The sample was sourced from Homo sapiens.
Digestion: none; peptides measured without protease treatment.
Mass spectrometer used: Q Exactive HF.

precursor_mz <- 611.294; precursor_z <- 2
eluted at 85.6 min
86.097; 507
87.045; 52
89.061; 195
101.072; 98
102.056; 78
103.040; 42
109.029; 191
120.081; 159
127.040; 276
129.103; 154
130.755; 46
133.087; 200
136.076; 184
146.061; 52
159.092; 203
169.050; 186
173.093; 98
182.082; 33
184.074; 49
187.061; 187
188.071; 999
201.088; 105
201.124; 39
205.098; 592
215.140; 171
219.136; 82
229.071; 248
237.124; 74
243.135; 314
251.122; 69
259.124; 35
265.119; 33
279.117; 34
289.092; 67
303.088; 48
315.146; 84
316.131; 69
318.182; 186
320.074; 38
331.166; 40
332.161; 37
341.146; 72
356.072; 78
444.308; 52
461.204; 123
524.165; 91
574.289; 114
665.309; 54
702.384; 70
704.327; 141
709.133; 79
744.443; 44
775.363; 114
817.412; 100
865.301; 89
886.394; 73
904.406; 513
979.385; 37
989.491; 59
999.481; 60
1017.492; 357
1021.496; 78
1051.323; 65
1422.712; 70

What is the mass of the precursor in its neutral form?
Result 1220.573 Da; calc: (m/z − 1.00728) × 2.

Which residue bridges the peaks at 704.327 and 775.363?
The difference is 71.036, which corresponds to alanine (A), residue mass 71.037.

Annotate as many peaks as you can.
y1: 205.098
b8: 904.406
immonium L/I: 86.097
b9: 1017.492
immonium W: 159.092
y2: 318.182
immonium Y: 136.076
b6: 704.327
PYAE internal: 461.204
b7: 775.363
PYAEL internal: 574.289
b2: 201.088
a2: 173.093
y8: 1021.496
immonium E: 102.056
b8-18: 886.394
b9-18: 999.481
a9: 989.491
PYA internal: 332.161

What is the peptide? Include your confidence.
AEDKPYAELW, 99%

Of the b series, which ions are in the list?
b2, b6, b7, b8 and b9.